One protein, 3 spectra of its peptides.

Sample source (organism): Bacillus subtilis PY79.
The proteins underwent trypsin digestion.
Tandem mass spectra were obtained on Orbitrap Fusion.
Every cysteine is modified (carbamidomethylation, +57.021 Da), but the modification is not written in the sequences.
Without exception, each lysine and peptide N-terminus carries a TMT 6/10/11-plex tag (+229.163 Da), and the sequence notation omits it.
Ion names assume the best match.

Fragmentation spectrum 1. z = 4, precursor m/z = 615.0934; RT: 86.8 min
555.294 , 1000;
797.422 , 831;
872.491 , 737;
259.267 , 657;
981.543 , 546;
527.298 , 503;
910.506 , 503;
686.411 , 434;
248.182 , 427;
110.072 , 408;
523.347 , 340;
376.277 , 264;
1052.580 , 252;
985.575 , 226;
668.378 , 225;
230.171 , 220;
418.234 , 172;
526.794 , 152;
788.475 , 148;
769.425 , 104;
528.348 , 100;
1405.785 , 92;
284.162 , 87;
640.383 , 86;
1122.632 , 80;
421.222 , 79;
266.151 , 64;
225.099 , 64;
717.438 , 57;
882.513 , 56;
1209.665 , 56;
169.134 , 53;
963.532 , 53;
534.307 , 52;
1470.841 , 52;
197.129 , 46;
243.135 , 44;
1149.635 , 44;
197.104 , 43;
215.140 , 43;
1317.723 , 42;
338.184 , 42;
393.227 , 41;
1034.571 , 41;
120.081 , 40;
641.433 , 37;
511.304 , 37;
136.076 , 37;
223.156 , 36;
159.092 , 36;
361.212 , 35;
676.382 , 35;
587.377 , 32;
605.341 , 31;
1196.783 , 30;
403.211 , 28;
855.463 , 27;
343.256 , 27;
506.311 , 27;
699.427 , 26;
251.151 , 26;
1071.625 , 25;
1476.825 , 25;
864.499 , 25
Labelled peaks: 110.07 immonium H, 120.08 immonium F, 136.08 immonium Y, 159.09 immonium W, 169.13 int(PV-CO), 197.10 int(SH-CO), 197.13 int(PV), 215.14 int(IE-CO), 223.16 int(HI-CO), 225.10 int(SH), 230.17 whole tag, 243.14 int(IE), 251.15 int(HI), 266.15 int(PVS-H2O), 284.16 int(PVS), 338.18 int(SHI), 361.21 b1+, 376.28 y1+, 418.23 b2+, 421.22 int(PVSH), 523.35 y2+, 526.79 b8++, 527.30 a3+, 534.31 int(PVSHI), 555.29 b3+, 605.34 y7++, 640.38 a4+, 668.38 b4+, 686.41 y3+, 769.43 a5+, 797.42 b5+, 855.46 y4-NH3+, 872.49 y4+, 882.51 a6+, 910.51 b6+, 963.53 b7-H2O+, 981.54 b7+, 985.58 y5+, 1034.57 b8-H2O+, 1052.58 b8+, 1122.63 y6+, 1149.64 b9+, 1209.67 y7+, 1317.72 b11-H2O+, 1405.79 y9+, 1476.83 y10+
Call: MGHIELAAPVSHIWYFK
Conf.: confident

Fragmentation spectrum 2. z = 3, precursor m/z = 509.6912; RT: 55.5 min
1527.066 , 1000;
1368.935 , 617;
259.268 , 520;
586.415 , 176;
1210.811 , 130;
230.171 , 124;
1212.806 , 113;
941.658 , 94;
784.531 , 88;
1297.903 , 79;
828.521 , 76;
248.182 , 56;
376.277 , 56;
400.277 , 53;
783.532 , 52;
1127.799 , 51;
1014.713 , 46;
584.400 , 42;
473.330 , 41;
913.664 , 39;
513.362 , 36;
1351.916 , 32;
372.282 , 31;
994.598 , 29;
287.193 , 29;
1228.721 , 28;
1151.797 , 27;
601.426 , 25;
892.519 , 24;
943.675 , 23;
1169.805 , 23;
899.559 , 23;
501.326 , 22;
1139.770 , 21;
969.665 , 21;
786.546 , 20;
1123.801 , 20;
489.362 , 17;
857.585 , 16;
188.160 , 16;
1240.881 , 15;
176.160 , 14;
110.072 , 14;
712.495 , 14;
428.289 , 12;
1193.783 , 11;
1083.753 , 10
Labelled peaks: 230.17 whole tag, 287.19 b1+, 372.28 a2+, 376.28 y1+, 400.28 b2+, 489.36 y2+, 513.36 b3+, 584.40 b4+, 586.42 y3+, 913.66 a5+, 941.66 b5+, 943.68 y4+, 1014.71 y5+, 1123.80 a7+, 1127.80 y6+, 1151.80 b7+, 1240.88 y7+, 1527.07 prec+
Call: GILAKPLK
Conf.: confident

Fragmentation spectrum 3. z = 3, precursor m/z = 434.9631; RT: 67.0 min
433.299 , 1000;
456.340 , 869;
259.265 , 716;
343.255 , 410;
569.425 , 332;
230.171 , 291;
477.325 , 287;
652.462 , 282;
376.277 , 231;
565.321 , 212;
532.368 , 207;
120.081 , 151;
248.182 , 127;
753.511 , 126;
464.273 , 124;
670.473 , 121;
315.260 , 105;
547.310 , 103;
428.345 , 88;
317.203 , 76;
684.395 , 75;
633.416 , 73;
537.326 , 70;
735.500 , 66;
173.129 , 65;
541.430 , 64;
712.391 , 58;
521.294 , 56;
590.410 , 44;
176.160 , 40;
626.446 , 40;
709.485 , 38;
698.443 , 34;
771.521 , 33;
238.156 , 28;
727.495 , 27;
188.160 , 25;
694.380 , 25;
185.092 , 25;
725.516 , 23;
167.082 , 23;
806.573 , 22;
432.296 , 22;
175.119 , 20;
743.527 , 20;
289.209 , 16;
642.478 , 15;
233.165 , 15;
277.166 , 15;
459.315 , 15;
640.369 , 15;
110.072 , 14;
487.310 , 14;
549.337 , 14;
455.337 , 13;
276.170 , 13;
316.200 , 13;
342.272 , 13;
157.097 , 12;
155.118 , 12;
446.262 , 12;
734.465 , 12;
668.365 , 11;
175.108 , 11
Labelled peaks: 157.10 int(VG), 230.17 whole tag, 315.26 a1+, 343.26 b1+, 376.28 y1+, 428.35 a2+, 433.30 y2+, 456.34 b2+, 532.37 y3+, 541.43 a3+, 569.43 b3+, 633.42 y4+, 642.48 a4+, 652.46 b4-H2O+, 670.47 b4+, 734.47 y5+, 743.53 a5+, 753.51 b5-H2O+, 771.52 b5+
Call: LLITTVGK
Conf.: confident

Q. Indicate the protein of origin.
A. DNA-directed RNA polymerase subunit beta' (rpoC, P37871).

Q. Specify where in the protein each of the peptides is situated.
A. MGHIELAAPVSHIWYFK (92-108), LLITTVGK (557-564), GILAKPLK (823-830).

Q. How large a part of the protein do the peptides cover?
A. 33/1199 residues (3%).